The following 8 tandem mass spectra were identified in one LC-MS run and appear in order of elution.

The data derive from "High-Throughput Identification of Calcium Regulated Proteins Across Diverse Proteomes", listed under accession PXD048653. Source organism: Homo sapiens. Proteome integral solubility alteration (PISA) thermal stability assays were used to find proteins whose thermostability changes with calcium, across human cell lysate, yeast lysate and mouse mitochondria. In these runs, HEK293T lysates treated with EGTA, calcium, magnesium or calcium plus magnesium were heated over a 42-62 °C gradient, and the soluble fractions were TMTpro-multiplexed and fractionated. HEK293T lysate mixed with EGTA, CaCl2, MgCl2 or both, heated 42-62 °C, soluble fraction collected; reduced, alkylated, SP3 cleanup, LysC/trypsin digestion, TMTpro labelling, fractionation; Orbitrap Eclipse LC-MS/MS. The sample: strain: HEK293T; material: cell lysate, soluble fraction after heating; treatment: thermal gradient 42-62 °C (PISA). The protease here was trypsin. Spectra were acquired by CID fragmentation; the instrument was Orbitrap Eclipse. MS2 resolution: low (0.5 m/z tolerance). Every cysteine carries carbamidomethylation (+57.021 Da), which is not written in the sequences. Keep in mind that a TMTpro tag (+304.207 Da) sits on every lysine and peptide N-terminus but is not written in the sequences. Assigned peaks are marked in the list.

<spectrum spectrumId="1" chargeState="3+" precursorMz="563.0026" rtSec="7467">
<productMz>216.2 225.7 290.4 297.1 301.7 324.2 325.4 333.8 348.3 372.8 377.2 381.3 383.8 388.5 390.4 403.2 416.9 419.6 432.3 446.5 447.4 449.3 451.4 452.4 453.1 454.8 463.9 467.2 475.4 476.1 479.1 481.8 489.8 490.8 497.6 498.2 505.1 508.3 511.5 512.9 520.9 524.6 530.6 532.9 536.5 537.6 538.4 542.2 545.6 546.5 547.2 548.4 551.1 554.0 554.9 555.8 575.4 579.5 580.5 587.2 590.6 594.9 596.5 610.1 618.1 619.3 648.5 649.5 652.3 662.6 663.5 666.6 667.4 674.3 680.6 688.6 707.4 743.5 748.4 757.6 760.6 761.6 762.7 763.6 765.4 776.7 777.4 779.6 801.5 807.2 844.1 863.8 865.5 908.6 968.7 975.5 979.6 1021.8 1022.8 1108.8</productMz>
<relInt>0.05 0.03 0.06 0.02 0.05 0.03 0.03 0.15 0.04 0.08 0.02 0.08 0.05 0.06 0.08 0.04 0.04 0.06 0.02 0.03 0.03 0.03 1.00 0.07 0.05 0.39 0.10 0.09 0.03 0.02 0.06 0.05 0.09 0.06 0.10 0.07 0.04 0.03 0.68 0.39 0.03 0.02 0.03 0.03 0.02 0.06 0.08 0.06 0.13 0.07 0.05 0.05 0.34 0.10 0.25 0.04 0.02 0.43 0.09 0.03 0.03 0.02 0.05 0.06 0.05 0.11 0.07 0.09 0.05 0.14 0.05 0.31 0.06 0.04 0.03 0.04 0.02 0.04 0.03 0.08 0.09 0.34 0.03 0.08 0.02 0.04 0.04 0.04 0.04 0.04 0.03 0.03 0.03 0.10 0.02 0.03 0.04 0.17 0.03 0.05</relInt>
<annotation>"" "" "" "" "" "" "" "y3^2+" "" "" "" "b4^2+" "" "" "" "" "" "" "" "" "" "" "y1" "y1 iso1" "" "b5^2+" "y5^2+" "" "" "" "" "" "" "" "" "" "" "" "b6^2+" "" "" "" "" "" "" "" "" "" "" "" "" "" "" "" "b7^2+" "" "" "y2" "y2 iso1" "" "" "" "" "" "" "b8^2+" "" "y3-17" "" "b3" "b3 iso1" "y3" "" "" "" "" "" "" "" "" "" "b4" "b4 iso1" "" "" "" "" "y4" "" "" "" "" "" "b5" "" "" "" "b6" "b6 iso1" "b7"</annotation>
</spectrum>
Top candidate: DLEVFLSQK
Confidence in the match: secure, 99%
PTMs: only the fixed ones
Precursor mass error: +0.6 ppm
Backbone bonds with an ion: 6 of 8
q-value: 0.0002
Measured neutral mass: 1685.986 Da

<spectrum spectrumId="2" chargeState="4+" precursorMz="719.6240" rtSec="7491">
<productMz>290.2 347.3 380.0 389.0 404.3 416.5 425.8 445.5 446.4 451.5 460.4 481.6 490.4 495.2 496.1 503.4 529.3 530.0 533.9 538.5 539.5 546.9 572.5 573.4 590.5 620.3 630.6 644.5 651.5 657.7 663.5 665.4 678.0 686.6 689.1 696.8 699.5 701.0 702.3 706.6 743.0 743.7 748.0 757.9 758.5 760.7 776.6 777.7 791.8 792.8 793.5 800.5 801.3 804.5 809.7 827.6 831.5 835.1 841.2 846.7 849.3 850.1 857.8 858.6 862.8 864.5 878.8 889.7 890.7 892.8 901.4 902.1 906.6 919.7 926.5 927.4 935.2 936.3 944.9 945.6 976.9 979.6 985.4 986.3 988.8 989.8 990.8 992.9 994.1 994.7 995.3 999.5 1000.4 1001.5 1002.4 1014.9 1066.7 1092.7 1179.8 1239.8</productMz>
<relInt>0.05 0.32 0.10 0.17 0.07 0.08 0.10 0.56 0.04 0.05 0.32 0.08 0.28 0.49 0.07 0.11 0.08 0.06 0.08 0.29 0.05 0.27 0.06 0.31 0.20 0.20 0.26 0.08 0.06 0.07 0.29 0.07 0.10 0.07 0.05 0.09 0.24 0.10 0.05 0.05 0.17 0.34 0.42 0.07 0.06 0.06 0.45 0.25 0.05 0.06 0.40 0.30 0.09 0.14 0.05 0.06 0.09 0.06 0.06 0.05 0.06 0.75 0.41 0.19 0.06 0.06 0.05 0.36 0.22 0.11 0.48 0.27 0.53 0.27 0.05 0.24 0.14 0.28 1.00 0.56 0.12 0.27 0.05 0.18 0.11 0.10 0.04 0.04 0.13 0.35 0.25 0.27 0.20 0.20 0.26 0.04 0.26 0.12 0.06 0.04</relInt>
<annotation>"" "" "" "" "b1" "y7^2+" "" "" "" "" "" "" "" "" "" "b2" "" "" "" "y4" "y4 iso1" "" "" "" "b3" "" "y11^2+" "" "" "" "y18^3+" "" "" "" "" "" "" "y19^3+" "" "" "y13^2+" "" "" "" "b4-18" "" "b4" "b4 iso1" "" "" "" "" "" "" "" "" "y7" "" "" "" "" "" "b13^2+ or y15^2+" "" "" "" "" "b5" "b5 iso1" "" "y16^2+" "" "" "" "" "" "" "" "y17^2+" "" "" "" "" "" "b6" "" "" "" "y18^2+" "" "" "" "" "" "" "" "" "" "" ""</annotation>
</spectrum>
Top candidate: VVSWLVSSDNPQPEMAPPVHEPR
Confidence in the match: secure, 99%
PTMs: only the fixed ones
Precursor mass error: +0.3 ppm
Backbone bonds with an ion: 11 of 22
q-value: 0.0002
Measured neutral mass: 2874.467 Da

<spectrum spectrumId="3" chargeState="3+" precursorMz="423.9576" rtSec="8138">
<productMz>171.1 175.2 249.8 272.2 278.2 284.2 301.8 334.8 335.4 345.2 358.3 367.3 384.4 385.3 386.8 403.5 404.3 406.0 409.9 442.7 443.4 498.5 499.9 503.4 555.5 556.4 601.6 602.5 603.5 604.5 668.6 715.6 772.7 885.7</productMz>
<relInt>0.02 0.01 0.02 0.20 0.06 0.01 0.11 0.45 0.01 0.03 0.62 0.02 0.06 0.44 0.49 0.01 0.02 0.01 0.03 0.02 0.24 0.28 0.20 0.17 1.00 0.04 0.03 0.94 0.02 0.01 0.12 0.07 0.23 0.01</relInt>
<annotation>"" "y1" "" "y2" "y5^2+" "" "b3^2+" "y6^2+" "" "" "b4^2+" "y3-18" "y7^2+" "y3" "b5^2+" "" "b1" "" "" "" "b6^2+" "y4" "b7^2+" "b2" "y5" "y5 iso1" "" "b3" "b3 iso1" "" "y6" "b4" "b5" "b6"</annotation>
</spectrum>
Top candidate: VVVLGLLPR
Confidence in the match: secure, 99%
PTMs: only the fixed ones
Precursor mass error: +0.4 ppm
Backbone bonds with an ion: 8 of 8
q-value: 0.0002
Measured neutral mass: 1268.851 Da

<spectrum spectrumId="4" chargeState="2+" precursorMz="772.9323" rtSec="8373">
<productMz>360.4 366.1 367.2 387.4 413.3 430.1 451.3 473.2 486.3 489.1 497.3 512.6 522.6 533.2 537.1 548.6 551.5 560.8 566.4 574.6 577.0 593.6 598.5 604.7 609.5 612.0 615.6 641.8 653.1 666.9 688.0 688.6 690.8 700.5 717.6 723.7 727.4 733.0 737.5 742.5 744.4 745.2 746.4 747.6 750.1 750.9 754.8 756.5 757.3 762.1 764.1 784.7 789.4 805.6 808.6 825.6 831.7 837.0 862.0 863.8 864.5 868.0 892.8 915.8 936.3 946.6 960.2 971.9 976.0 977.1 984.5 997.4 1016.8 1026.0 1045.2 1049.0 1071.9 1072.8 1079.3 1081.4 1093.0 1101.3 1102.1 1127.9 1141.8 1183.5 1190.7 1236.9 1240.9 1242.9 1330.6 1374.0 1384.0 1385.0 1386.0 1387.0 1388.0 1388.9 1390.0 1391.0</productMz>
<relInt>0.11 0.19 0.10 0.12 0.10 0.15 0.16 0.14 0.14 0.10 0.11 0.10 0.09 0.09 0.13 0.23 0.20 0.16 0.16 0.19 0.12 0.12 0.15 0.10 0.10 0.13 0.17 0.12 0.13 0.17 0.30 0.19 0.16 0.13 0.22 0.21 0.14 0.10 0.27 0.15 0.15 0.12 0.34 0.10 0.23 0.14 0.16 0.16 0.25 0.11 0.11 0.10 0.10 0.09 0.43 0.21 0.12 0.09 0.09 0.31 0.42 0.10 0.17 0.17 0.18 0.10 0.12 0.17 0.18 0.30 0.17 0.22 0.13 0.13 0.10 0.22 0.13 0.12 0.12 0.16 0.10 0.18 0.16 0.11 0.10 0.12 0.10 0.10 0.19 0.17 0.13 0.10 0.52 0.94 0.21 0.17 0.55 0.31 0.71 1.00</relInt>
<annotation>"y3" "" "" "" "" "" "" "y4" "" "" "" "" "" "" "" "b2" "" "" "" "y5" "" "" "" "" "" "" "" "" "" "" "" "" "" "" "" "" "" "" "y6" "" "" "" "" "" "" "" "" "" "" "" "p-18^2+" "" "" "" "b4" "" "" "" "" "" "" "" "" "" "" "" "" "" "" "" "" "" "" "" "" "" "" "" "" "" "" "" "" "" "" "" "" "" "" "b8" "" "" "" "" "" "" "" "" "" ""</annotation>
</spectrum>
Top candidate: GWFLYTLGQR
Confidence in the match: probable, 90%
PTMs: only the fixed ones
Precursor mass error: +1.8 ppm
Backbone bonds with an ion: 6 of 9
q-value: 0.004
Measured neutral mass: 1543.850 Da

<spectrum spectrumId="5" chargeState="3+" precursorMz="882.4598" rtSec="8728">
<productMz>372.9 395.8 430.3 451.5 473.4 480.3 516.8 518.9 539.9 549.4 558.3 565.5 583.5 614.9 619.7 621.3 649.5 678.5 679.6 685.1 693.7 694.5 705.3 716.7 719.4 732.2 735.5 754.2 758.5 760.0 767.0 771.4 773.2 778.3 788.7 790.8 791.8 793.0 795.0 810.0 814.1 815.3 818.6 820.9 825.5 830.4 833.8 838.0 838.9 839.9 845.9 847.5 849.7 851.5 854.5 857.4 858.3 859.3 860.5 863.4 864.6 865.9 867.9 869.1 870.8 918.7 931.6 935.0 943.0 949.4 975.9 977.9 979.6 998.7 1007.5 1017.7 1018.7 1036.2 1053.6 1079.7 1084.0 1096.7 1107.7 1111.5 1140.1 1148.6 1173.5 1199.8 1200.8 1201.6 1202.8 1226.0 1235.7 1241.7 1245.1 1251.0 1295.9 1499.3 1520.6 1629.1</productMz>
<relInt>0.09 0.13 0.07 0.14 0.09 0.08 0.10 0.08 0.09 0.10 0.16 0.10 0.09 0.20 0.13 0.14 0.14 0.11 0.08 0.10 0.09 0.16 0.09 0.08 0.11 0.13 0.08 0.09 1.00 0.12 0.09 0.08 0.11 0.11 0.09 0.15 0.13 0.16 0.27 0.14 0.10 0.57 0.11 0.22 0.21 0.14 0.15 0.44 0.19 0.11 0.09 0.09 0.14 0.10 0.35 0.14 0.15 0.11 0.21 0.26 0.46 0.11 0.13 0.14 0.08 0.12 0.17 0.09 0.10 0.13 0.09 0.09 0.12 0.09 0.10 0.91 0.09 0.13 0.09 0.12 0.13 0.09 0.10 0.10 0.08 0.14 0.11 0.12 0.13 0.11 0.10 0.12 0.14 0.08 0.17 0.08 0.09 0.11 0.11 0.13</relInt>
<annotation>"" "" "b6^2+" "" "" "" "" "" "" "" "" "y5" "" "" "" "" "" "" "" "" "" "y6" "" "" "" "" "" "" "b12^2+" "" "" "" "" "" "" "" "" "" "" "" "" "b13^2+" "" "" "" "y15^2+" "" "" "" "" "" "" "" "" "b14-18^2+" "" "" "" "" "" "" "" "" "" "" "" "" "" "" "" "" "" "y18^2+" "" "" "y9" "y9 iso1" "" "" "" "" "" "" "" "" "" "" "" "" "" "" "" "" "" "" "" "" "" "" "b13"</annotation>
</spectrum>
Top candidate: AIAQGIQELSAELPPEESESSR
Confidence in the match: probable, 90%
PTMs: only the fixed ones
Precursor mass error: +2.2 ppm
Backbone bonds with an ion: 7 of 21
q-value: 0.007
Measured neutral mass: 2644.358 Da

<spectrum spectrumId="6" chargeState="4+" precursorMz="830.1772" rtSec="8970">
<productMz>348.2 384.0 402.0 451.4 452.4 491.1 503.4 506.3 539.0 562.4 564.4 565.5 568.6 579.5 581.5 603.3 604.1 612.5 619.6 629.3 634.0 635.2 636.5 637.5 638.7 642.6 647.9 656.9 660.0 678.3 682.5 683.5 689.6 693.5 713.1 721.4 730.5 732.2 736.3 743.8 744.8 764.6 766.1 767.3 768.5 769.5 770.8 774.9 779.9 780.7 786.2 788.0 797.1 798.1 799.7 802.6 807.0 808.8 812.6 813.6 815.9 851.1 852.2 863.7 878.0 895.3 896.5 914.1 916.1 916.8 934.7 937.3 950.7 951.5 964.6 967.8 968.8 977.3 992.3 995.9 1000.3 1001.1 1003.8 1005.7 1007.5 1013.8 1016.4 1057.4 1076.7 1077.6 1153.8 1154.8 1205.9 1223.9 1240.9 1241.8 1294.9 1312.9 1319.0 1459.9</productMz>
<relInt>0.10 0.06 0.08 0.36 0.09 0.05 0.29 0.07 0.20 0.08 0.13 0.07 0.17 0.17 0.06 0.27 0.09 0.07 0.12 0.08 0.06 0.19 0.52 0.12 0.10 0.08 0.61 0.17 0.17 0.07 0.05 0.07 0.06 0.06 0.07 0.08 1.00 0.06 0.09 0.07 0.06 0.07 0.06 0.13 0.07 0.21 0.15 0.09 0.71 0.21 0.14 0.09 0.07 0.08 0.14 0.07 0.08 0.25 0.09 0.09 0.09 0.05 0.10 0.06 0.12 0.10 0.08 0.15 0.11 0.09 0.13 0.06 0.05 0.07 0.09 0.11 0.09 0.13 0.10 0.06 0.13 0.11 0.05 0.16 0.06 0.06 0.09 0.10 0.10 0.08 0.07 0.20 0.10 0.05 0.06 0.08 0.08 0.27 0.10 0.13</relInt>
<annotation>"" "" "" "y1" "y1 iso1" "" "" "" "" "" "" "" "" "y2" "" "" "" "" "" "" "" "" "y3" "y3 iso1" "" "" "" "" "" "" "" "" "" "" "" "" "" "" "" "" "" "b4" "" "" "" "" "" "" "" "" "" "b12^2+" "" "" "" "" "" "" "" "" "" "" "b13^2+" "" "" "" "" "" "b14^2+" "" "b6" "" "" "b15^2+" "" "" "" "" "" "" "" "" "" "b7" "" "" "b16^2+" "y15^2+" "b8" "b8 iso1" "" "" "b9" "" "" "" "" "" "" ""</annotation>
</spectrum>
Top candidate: EQTTGLAAELQQQQAEYEDLMGQK
Confidence in the match: secure, 99%
PTMs: only the fixed ones
Precursor mass error: +1.6 ppm
Backbone bonds with an ion: 13 of 23
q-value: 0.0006
Measured neutral mass: 3316.680 Da

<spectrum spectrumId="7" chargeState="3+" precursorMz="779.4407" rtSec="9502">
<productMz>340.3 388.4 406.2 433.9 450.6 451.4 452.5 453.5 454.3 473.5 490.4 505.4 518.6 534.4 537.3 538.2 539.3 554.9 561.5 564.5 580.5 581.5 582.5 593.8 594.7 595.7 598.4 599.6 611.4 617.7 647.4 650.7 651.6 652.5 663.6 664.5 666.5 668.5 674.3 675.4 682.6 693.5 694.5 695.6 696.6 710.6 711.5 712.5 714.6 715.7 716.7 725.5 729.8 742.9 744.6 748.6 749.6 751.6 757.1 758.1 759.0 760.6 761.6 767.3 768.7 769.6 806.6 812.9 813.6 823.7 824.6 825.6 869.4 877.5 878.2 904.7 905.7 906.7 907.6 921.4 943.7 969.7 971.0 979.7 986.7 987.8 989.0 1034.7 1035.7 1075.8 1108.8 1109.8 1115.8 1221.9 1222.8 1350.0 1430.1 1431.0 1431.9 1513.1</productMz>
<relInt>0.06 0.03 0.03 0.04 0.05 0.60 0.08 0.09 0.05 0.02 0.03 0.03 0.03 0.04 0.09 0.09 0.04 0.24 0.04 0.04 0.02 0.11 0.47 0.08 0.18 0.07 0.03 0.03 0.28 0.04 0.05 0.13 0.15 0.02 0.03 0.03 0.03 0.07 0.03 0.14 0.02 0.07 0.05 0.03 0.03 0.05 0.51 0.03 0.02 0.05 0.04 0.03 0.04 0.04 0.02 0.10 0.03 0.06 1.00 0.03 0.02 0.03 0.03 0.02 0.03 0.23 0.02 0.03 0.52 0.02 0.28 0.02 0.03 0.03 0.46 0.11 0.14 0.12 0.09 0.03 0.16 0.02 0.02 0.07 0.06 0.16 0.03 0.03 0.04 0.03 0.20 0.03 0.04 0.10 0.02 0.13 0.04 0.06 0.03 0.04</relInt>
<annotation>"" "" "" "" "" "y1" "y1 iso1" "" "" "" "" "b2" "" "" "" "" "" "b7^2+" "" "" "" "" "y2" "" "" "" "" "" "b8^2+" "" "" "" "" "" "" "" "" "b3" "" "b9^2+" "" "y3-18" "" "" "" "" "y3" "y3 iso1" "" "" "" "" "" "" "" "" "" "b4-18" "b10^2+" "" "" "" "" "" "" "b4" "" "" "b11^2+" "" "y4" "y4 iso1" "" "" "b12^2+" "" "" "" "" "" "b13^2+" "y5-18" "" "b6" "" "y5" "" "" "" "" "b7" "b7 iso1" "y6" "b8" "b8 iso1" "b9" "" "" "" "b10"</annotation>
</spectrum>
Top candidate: SIYTPLELQYIEMK
Confidence in the match: secure, 99%
PTMs: only the fixed ones
Precursor mass error: +0.4 ppm
Backbone bonds with an ion: 11 of 13
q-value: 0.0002
Measured neutral mass: 2335.300 Da

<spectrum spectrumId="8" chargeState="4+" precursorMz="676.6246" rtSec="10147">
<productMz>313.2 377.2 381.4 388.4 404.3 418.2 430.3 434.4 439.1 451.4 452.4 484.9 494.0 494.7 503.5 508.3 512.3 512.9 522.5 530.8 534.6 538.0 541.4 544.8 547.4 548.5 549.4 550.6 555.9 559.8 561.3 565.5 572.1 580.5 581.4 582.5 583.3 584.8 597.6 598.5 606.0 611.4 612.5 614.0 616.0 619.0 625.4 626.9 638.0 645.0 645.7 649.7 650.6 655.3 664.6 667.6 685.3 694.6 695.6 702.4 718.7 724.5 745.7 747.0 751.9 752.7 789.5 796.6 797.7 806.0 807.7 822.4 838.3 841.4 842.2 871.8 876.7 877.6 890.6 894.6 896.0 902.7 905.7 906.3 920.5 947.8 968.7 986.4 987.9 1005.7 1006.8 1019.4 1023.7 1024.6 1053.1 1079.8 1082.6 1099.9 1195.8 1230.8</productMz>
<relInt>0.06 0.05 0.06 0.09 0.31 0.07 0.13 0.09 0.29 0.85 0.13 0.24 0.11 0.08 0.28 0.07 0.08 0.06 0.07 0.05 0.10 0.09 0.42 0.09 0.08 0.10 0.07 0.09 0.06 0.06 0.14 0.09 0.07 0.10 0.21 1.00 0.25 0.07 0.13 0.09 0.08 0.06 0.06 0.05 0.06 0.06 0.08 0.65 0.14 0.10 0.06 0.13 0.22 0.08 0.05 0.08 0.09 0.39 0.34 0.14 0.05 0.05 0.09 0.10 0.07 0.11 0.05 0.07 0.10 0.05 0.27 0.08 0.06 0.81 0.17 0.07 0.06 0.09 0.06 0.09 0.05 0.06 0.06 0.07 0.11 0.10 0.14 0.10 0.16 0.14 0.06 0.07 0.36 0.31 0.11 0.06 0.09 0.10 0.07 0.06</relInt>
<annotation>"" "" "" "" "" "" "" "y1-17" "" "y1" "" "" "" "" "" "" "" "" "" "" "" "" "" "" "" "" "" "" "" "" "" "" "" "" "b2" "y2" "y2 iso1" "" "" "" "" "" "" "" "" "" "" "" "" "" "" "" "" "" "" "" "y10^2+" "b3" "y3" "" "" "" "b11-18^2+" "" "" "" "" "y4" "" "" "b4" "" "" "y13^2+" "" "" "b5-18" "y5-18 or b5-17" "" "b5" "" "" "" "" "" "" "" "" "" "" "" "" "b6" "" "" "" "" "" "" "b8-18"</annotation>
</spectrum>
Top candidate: FELLSEPQSGDLTSVTLMK
Confidence in the match: secure, 99%
PTMs: only the fixed ones
Precursor mass error: -0.2 ppm
Backbone bonds with an ion: 10 of 18
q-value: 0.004
Measured neutral mass: 2702.469 Da